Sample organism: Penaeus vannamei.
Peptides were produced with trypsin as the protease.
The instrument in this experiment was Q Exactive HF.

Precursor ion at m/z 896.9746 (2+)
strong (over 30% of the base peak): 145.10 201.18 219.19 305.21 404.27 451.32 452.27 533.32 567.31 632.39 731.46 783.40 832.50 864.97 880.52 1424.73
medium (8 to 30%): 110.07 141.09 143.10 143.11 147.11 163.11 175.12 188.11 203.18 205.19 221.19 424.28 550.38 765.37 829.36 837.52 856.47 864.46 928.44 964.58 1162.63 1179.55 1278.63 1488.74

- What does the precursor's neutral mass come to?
  The calculation (m/z − 1.00728) × 2 returns 1791.935 Da.

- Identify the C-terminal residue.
  Lysine, K.

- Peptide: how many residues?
  It contains 10 residues.

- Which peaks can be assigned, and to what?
  451.32 = y1, 550.38 = y2, 964.58 = y6, 567.31 = b2, 829.36 = b4, 928.44 = b5, 1162.63 = y8-CH4SO, 765.37 = b4-CH4SO, 1179.55 = b8-CH4SO, 1278.63 = b9-CH4SO, 424.28 = a1, 864.97 = parent-CH4SO(2+)

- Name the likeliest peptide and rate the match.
  (+304.21)-FDM(+15.99)DVSNNVK(+304.21) (0.99)

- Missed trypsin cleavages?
  Count: 0.

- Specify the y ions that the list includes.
  y1, y2 and y6.

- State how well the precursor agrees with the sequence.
  Using the theoretical m/z of 896.9716, one obtains an error of +3.3 ppm.